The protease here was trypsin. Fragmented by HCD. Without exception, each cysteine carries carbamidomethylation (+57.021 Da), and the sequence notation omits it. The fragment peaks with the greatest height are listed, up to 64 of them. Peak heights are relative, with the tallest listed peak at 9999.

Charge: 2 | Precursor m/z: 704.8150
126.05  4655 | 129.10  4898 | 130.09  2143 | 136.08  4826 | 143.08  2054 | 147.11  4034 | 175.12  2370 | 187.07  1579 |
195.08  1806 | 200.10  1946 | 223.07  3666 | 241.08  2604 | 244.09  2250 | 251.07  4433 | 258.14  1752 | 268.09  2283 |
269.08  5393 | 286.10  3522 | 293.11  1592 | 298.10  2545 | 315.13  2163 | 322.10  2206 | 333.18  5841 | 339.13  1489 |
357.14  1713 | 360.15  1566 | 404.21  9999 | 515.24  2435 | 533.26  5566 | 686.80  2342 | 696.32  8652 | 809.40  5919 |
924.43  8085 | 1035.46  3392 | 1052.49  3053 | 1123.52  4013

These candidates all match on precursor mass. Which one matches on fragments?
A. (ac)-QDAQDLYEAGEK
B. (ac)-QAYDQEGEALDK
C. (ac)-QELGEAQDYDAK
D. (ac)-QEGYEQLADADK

Option A, (ac)-QDAQDLYEAGEK. Per candidate, the matched b and y ions number 11 for A, 1 for B, 2 for C and 4 for D.

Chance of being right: 0.99
Annotation: 147.11 is y1; 333.18 is y3; 404.21 is y4; 533.26 is y5; 696.32 is y6; 809.40 is y7; 924.43 is y8; 1052.49 is y9; 1123.52 is y10; 286.10 is b2; 357.14 is b3; 129.10 is y1-H2O; 130.09 is y1-NH3; 258.14 is y2-H2O; 515.24 is y5-H2O; 1035.46 is y9-NH3; 268.09 is b2-H2O; 269.08 is b2-NH3; 339.13 is b3-H2O; 143.08 is a1; 187.07 is int. DA; 200.10 is int. AQ; 244.09 is int. QD; 293.11 is int. YE; 315.13 is int. DAQ; 136.08 is Imm-Y